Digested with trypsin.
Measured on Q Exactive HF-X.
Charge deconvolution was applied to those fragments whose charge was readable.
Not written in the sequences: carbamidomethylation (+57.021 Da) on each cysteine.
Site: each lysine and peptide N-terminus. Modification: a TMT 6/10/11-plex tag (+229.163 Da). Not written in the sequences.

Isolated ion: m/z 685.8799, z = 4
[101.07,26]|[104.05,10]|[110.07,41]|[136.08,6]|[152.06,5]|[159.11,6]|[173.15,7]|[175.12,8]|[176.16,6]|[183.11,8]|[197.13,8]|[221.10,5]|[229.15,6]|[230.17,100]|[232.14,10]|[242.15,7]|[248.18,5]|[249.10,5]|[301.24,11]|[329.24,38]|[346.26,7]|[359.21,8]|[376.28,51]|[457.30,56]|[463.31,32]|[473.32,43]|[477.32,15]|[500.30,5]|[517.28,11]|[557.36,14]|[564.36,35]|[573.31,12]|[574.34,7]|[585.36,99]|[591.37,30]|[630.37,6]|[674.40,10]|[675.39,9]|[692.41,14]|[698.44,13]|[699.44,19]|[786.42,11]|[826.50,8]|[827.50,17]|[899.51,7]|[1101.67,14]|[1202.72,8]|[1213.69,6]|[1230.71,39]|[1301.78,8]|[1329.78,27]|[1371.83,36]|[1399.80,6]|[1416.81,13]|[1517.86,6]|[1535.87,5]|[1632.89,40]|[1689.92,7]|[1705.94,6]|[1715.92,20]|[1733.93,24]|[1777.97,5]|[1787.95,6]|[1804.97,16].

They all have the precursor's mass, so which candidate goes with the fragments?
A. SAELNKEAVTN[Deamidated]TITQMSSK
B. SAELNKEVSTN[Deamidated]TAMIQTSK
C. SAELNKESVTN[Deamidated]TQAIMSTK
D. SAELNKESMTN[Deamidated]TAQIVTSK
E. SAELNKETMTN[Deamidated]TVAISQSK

(B)
Matching b and y ions: 6 for A, 14 for B, 11 for C, 7 for D and 7 for E.

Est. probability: 98%
Fragment assignments:
230.17  tag ion
376.28  y1
1632.89  b11
1230.71  b7
564.36  y3
463.31  y2
1329.78  b8
101.07  Imm-Q
1733.93  b12
1715.92  b12-H2O
1804.97  b13
1101.67  b6
692.41  y4
1416.81  b9
517.28  b3
674.40  y4-H2O
104.05  Imm-M
675.39  y4-NH3
1301.78  a8
1202.72  a7
1787.95  b13-NH3
1517.86  b10
1213.69  b7-NH3
630.37  b4
1705.94  a12